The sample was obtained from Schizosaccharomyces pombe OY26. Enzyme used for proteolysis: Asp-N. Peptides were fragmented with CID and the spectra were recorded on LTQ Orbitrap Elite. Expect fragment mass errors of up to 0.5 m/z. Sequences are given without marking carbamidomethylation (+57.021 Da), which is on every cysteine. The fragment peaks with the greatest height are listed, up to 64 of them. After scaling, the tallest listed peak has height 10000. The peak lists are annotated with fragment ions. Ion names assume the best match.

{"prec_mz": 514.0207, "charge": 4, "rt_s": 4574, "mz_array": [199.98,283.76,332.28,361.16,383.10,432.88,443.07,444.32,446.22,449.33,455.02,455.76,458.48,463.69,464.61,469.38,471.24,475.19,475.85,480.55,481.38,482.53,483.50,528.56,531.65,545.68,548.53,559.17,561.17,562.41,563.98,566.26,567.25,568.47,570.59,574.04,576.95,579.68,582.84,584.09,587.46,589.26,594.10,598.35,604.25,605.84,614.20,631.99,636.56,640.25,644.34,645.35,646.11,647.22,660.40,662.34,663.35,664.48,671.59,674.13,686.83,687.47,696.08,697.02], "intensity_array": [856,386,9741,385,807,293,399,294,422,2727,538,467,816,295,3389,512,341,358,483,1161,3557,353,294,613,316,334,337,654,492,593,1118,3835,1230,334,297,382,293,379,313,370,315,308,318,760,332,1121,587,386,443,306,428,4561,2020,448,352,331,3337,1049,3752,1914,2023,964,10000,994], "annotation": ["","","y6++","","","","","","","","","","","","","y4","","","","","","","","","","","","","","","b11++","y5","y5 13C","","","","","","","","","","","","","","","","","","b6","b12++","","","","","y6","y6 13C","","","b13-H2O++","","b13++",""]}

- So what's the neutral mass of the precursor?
  The calculation (m/z − 1.00728) × 4 returns 2052.054 Da.

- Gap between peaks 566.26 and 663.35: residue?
  For a gap of 97.09, the match is proline (P), with residue mass 97.05.

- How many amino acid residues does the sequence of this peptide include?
  19 residues long.

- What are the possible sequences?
  DKAEAESKGLPYTPPLSLH 99%

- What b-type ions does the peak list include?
  b6, b11, b12 and b13.

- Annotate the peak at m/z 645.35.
  m/z 645.35 is identified as b12++, representing the first 12 residues (DKAEAESKGLPY), charge 2+.